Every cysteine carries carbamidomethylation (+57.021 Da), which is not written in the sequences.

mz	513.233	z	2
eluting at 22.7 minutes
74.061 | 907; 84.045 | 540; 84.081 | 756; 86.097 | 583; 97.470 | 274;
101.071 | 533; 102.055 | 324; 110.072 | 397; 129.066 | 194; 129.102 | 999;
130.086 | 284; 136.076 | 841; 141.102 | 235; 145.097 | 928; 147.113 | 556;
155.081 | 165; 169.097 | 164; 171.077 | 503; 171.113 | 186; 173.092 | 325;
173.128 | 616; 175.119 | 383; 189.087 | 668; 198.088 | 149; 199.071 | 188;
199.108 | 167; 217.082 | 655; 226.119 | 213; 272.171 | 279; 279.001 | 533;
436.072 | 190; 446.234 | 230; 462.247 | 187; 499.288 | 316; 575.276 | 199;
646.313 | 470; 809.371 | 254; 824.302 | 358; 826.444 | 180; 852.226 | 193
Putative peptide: TDYAENANK, near certain
Mods: none
Calculated mass: 1024.4462 Da
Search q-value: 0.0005
Protein: Tomoregulin-2 (Tmeff2, Q9QYM9)
Protein's organism: Mus musculus
Precursor neutral mass: 1024.451 Da
Matched peaks: 74.061 a1; 84.045 Imm-E-H2O; 84.081 Imm-K-NH3; 102.055 Imm-E; 129.102 y1-H2O; 130.086 y1-NH3; 136.076 Imm-Y; 147.113 y1; 189.087 a2; 199.071 b2-H2O; 217.082 b2; 446.234 y4; 575.276 y5; 646.313 y6; 809.371 y7

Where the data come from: In terms of species, the sample is from Mus musculus. Recorded for this sample: genotype: wild type. Digested with trypsin. The instrument in this experiment was Q Exactive Plus; ions were fragmented by HCD.